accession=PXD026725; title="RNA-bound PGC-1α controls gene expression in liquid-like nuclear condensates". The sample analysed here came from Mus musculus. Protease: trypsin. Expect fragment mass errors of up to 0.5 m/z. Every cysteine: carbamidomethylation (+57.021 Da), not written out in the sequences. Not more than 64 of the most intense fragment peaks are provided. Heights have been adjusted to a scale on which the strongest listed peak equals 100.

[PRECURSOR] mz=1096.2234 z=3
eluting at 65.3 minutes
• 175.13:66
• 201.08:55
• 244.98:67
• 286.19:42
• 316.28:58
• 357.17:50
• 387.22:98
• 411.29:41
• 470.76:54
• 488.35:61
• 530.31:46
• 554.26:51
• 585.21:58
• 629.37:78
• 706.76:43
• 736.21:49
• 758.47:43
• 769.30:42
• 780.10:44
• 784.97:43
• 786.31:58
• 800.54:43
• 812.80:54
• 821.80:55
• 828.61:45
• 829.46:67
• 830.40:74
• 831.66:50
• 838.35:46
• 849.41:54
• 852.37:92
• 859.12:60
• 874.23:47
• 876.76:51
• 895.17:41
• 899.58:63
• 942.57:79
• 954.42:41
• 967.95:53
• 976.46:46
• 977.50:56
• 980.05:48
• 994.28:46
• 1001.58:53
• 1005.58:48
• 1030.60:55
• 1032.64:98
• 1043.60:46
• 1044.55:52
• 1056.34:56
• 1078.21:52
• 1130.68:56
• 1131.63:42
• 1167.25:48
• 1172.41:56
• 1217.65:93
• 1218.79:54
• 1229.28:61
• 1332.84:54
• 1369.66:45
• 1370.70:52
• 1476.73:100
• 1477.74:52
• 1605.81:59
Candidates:
  AEDELLDLQDKVIQAEGSDSSTLAEIEVLR - 0.99
Modified residues: none | Elemental formula: C139H232N36O55 | Calculated monoisotopic mass: 3285.6464 Da | Cleavages seen: 15 of 29 | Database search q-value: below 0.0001 | Taxon: Mus musculus | Observed mass: 3285.648 Da | Order not shown by the fragments: A1-E2, D3-D7, L8-V12, I13-A15, G17-S18, I26-E27, V28-L29
What each peak is:
| m/z | ion |
|---|---|
| 175.13 | y1+ |
| 387.22 | y3+ |
| 629.37 | y5+ |
| 758.47 | y6+ |
| 829.46 | y7+ |
| 942.57 | y8+ |
| 1043.60 | y9+ |
| 1130.68 | y10+ |
| 1217.65 | y11+ |
| 1332.84 | y12+ |
| 1476.73 | y14+ |
| 1605.81 | y15+ |
| 201.08 | b2+ |
| 786.31 | b7+ |
| 1369.66 | b12+ |
| 1131.63 | y10+ isotope |
| 1218.79 | y11+ isotope |
| 1477.74 | y14+ isotope |